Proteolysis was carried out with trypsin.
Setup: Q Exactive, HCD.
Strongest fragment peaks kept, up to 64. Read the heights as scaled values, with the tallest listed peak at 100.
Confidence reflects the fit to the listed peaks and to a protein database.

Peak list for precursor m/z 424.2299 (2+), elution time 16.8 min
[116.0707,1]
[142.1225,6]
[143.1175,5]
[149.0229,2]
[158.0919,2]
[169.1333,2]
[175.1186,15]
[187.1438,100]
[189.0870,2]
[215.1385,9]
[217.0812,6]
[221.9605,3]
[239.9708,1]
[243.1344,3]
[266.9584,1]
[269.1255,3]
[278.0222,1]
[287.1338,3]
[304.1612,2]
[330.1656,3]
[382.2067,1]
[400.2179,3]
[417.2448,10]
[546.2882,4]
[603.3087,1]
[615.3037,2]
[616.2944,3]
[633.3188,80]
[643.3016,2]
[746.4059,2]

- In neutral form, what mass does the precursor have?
  846.445 Da, where the mass equals 2 times (m/z − 1.00728).

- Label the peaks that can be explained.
  y1 +R	175.1186
y2 +E	304.1612
y3 +L	417.2448
y4 +E	546.2882
y5 +S	633.3188
y6 +I	746.4059
b2 +TI	215.1385
y1-NH3	158.0919
y2-NH3	287.1338
y3-NH3	400.2179
y5-H2O	615.3037
y5-NH3	616.2944
a2	187.1438
SE-CO internal	189.0870
SE internal	217.0812
EL internal	243.1344
ISE internal	330.1656

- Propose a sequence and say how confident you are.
  * TISELER (prob. 98%)

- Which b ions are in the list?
  b2.

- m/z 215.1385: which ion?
  m/z 215.1385 = b2; the first 2 residues (TI), charge 1+.

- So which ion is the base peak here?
  At m/z 187.1438: a2, corresponding to the first 2 residues (TI), charge 1+, minus CO.